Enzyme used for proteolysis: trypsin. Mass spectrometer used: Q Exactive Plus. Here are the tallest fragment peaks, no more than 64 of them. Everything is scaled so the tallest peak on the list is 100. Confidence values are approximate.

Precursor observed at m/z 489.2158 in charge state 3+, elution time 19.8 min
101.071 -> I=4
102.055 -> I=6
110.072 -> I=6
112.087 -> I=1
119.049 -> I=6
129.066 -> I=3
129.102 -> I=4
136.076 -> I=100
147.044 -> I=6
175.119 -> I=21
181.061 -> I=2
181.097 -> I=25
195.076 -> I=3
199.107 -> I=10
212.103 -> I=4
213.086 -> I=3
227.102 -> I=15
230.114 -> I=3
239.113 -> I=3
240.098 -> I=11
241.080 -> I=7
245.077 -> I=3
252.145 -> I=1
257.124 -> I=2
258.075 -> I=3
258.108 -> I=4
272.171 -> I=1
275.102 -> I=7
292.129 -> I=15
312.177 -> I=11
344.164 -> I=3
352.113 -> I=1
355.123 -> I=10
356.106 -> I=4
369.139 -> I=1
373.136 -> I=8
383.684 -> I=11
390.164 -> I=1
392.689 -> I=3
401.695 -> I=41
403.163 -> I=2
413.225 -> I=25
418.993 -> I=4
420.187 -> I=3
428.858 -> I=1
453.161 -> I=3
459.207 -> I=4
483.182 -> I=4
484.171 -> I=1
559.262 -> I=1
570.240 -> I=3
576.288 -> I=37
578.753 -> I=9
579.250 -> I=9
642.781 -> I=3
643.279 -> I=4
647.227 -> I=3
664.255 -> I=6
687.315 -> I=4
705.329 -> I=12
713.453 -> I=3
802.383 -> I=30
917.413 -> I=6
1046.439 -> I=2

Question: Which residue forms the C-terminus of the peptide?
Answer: Residue: arginine (R).

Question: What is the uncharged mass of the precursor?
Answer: 1464.626 Da, found by subtracting 1.00728 from the m/z and multiplying the difference by 3.

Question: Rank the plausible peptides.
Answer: YQQEDPEYTHR (very strong)

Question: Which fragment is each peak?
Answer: 101.071 immonium Q, 102.055 immonium E, 110.072 immonium H, 112.087 immonium R-NH3, 136.076 immonium Y, 175.119 y1, 199.107 internal PE-CO, 213.086 internal DP, 227.102 internal PE, 230.114 internal QE-CO, 239.113 internal TH, 240.098 internal QE-H2O, 245.077 internal ED, 257.124 internal QQ, 258.108 internal QE, 275.102 b2-NH3, 292.129 b2, 312.177 y2, 344.164 y5-H2O++, 355.123 internal QED-H2O, 373.136 internal QED, 390.164 internal PEY, 392.689 y6-H2O++, 401.695 y6++, 403.163 b3-NH3, 413.225 y3, 420.187 b3, 459.207 y7++, 559.262 y4-NH3, 576.288 y4, 578.753 y9-H2O++, 579.250 y9-NH3++, 642.781 y10-H2O++, 643.279 y10-NH3++, 647.227 b5-NH3, 664.255 b5, 687.315 y5-H2O, 705.329 y5, 802.383 y6, 917.413 y7

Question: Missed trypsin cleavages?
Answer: Missed sites: 0.

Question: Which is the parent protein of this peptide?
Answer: Hsp70-Hsp90 organising protein (TGGT1_252220, S7VVZ4), residues 147 to 157.

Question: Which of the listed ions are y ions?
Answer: y1, y2, y3, y4, y5, y6 and y7.